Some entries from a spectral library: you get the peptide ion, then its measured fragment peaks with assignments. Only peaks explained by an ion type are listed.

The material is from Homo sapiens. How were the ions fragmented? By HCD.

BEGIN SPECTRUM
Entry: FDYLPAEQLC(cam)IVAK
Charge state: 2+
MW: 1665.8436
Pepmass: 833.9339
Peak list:
1128.608/1.000 y10
136.076/0.986 imm(Y)
263.102/0.578 b2
426.162/0.473 b3
120.081/0.367 imm(F)
564.808/0.219 y10++
699.313/0.122 int(PAEQLC(cam))
1031.550/0.108 y9
539.282/0.095 int(PAEQL)
235.107/0.093 a2
298.140/0.080 int(PAE)
960.521/0.076 y8
169.097/0.075 int(PA)
831.480/0.073 y7
590.332/0.072 y5
249.160/0.069 int(YL-CO)
201.124/0.063 y2-NH3
703.418/0.039 y6
1241.683/0.036 y11
218.150/0.032 y2
147.113/0.030 y1
317.217/0.029 y3
277.156/0.029 int(YL)
621.351/0.028 y11++
130.086/0.028 y1-NH3
556.300/0.027 y10-NH3++
141.102/0.026 int(PA-CO)
END SPECTRUM
Certainty: 99%

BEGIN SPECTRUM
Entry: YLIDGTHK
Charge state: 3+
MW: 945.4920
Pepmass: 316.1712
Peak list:
136.076/1.000 imm(Y)
557.267/0.439 y5
249.159/0.326 a2
199.180/0.294 int(LI-CO)
442.240/0.192 y4
539.255/0.127 y5-H2O
110.072/0.112 imm(H)
266.161/0.111 y2-H2O
411.162/0.101 int(DGTH)
670.349/0.101 y6
284.171/0.082 y2
424.230/0.077 y4-H2O
296.134/0.048 int(GTH)
229.118/0.046 int(ID)
227.175/0.042 int(LI)
221.624/0.041 y4++
201.123/0.039 int(ID-CO)
129.102/0.023 y1-H2O
147.113/0.023 y1
277.154/0.022 b2
130.086/0.021 y1-NH3
212.619/0.016 y4-H2O++
239.114/0.014 int(TH)
279.136/0.013 y5++
392.224/0.012 y7++
385.219/0.011 y3
END SPECTRUM
Certainty: 99%

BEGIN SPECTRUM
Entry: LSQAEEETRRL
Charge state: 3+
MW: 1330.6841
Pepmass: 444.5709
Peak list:
609.811/1.000 y10++
502.265/0.586 y8++
557.785/0.573 y9-NH3++
557.290/0.353 y9-H2O++
273.181/0.316 y4++
173.130/0.301 a2
566.294/0.293 y9++
402.225/0.278 y6++
528.330/0.180 y4-NH3
201.125/0.167 b2
216.099/0.158 int(SQ)
466.747/0.157 y7++
288.205/0.139 y2
657.372/0.138 y5-NH3
786.415/0.136 y6-NH3
600.805/0.135 b10++
337.703/0.131 y5++
545.355/0.115 y4
986.494/0.114 y8-NH3
457.740/0.094 y7-H2O++
915.460/0.084 y7-NH3
241.084/0.076 int(EE-H2O)
201.088/0.072 int(AE)
427.280/0.067 y3-NH3
259.094/0.059 int(EE)
393.219/0.056 y6-H2O++
287.137/0.056 int(SQA)
674.400/0.055 y5
183.078/0.049 int(AE-H2O)
173.094/0.047 int(AE-CO)
328.697/0.044 y5-H2O++
1003.518/0.041 y8
1044.494/0.039 b9
932.480/0.035 y7
END SPECTRUM
Certainty: 99%

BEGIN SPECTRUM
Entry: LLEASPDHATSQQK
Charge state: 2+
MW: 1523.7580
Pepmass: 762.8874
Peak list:
199.181/1.000 a2
227.175/0.673 b2
1011.485/0.588 y9
1098.517/0.320 y10
799.406/0.286 y7
356.218/0.270 b3
1169.554/0.264 y11
1298.599/0.255 y12
506.246/0.234 y9++
591.309/0.233 y5
662.346/0.231 y6
243.134/0.183 int(LE)
258.145/0.172 y2-NH3
129.102/0.154 y1-H2O
549.762/0.145 y10++
490.261/0.122 y4
314.171/0.122 int(LEA)
147.113/0.104 y1
649.802/0.103 y12++
270.109/0.102 int(EAS-H2O)
275.171/0.099 y2
706.345/0.098 y13++
257.161/0.091 y2-H2O
427.254/0.089 b4
1280.588/0.088 y12-H2O
585.280/0.087 y11++
130.086/0.086 y1-NH3
215.139/0.071 int(LE-CO)
914.433/0.070 y8
350.146/0.067 int(PDH)
288.120/0.067 int(EAS)
994.459/0.064 y9-NH3
609.262/0.063 int(PDHATS)
401.203/0.062 int(LEAS)
640.796/0.062 y12-H2O++
522.230/0.060 int(PDHAT)
540.755/0.055 y10-H2O++
201.087/0.052 int(EA)
1080.511/0.051 y10-H2O
1081.496/0.051 y10-NH3
993.475/0.050 y9-H2O
1250.611/0.049 b12
386.204/0.049 y3-NH3
400.207/0.048 y7++
863.426/0.044 b8
576.274/0.042 y11-H2O++
781.390/0.041 y7-H2O
782.378/0.040 y7-NH3
497.736/0.039 y9-NH3++
END SPECTRUM
Certainty: 99%